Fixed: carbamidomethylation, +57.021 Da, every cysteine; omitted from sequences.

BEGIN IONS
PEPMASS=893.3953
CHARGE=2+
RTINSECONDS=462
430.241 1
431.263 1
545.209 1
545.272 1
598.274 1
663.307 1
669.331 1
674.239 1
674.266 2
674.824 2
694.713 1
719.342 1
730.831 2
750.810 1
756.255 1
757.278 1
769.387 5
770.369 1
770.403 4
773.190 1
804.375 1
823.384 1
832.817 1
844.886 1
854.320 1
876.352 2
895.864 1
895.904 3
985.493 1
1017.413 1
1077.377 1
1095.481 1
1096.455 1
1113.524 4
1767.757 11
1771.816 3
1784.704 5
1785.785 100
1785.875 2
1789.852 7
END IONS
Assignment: W(ox)NNNQEGGTPQNSAPR [35%]; alternatively anything else [65%]
Fragment matches: y4 430.241; b4 545.209; y7 769.387; b9 1017.413; b10-H2O 1096.455; y11 1113.524; p 1785.785

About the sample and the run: Taxonomy: Akkermansia muciniphila ATCC BAA-835. Conditions of this sample: strain: ATCC BAA-835; treatment: monoculture; medium: BHI base medium; material: cell pellet; time: 24 h. The peptides result from digestion with trypsin. The mass spectrometer was timsTOF Pro.